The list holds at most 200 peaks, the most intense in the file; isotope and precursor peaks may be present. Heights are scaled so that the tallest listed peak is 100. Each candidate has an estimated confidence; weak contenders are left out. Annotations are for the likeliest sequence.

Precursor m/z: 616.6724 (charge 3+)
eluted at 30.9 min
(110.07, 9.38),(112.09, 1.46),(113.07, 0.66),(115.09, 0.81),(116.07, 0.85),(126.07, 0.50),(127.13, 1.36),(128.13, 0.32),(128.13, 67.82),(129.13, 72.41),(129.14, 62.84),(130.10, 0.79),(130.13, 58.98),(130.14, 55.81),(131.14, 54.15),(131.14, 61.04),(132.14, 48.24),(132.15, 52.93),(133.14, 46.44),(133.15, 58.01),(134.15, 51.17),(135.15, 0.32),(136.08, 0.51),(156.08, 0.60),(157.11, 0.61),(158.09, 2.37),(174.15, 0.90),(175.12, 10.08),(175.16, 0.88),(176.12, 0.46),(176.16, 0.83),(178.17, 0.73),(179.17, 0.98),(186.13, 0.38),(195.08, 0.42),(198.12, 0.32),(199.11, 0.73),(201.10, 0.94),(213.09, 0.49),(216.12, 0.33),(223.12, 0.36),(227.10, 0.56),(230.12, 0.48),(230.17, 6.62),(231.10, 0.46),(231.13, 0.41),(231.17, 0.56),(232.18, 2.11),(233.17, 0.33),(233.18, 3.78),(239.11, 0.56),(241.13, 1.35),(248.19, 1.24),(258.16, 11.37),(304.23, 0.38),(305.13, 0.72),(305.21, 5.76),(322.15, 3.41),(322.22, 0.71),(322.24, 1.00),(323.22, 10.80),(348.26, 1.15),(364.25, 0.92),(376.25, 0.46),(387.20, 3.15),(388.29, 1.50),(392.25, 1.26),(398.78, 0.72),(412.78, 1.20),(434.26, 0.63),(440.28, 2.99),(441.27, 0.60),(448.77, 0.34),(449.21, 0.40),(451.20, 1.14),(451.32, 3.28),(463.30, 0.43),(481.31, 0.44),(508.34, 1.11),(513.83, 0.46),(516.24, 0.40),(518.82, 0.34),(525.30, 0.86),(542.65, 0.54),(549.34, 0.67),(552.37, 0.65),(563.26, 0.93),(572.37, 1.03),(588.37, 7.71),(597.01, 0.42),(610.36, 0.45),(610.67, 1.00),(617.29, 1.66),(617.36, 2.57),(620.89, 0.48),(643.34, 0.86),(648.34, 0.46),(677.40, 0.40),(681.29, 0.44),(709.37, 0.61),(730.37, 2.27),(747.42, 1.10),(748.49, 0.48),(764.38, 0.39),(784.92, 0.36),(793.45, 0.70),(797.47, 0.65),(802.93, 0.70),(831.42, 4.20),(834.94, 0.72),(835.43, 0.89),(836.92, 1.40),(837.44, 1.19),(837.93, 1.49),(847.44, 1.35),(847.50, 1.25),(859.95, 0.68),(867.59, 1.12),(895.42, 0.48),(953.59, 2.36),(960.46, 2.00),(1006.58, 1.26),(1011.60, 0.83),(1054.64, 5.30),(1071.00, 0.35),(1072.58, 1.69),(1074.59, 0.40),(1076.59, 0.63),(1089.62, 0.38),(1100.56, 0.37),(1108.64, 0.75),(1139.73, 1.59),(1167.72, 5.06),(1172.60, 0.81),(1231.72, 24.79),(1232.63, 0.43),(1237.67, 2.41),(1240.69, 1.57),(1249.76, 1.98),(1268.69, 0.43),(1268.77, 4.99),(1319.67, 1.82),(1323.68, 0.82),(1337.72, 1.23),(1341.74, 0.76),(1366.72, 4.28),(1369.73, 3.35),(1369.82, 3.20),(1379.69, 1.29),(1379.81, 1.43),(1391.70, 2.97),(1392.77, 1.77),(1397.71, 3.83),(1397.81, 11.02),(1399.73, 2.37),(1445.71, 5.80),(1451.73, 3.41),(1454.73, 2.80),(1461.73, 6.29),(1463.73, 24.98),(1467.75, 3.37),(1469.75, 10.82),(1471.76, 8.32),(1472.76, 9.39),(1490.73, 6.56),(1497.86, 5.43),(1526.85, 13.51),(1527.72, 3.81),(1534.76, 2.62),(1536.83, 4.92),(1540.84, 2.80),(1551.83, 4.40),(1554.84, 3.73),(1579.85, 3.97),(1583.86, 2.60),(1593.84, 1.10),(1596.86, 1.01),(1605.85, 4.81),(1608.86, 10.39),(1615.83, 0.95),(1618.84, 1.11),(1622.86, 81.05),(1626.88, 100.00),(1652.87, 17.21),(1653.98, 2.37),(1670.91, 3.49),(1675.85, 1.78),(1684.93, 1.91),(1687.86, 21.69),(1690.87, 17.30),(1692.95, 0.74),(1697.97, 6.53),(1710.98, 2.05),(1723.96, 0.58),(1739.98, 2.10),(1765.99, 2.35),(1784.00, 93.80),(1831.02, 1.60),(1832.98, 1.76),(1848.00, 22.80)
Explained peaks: 112.09 -> immonium R-NH3, 127.13 -> reporter ion, 128.13 -> reporter ion, 128.13 -> reporter ion, 129.13 -> reporter ion, 129.14 -> reporter ion, 130.13 -> reporter ion, 130.14 -> reporter ion, 131.14 -> reporter ion, 131.14 -> reporter ion, 132.14 -> reporter ion, 132.15 -> reporter ion, 133.14 -> reporter ion, 133.15 -> reporter ion, 134.15 -> reporter ion, 135.15 -> reporter ion, 157.11 -> y1-H2O, 158.09 -> y1-NH3, 175.12 -> y1, 176.12 -> y1 iso1, 258.16 -> y2-CH4SO, 305.13 -> y2-NH3, 305.21 -> whole tag, 322.15 -> y2, 364.25 -> a1, 387.20 -> y3-CH4SO, 392.25 -> b1, 412.78 -> b2(2+), 451.20 -> y3, 516.24 -> y4-CH4SO, 518.82 -> b4-H2O(2+), 610.67 -> precursor-H2O(3+), 617.29 -> y5-CH4SO, 681.29 -> y5, 730.37 -> y6-CH4SO, 831.42 -> y7-CH4SO, 895.42 -> y7, 953.59 -> b3, 960.46 -> y8-CH4SO, 1054.64 -> b4, 1139.73 -> a5, 1167.72 -> b5, 1268.77 -> b6, 1369.82 -> a7, 1379.81 -> b7-H2O, 1392.77 -> y9-CH4SO, 1397.81 -> b7, 1526.85 -> b8, 1848.00 -> precursor
Call: [TMTpro]-SK[TMTpro]ETLTEEM[Oxidation]R
Assignment confidence: strong
Mods: a TMTpro tag on the N-terminus, a TMTpro tag on K2 and oxidation on M9; Calculated monoisotopic mass: 1846.9956 Da; Error: -0.1 ppm; Share of listed intensity explained: 56%; Bond coverage: 9 of 9; Source protein: Protein phosphatase 1 regulatory subunit 21 (Ppp1r21, F1LYZ8); Protein positions: 709-718; Taxon: Rattus norvegicus; Observed mass: 1846.995 Da

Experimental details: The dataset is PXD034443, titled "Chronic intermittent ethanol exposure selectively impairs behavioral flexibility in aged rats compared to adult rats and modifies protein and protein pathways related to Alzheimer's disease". Sample from Rattus norvegicus. The protease here was trypsin. Run on Q Exactive HF.